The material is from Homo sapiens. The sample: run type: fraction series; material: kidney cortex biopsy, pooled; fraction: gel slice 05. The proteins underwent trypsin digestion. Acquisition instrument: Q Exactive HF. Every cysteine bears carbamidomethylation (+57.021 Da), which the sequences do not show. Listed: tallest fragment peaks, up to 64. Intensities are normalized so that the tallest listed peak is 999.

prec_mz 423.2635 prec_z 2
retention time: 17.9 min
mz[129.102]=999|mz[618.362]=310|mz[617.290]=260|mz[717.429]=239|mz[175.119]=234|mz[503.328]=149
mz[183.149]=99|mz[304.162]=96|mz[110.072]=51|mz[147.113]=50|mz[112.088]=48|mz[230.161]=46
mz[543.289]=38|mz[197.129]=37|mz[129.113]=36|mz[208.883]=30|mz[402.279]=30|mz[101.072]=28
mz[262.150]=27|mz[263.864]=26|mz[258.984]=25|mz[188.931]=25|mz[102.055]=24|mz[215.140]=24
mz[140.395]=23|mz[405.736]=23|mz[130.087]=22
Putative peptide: KVDTVKR 0.99
Mods: none
Intensity explained: 35%
Cleavages seen: 5 of 6
Neutral mass: 844.512 Da
Order not fixed by the main ion series: V5-K6
Annotation:
imm(R-17)	112.088
imm(R)	129.113
y1	175.119
y3	402.279
y4	503.328
y5	618.362
y6	717.429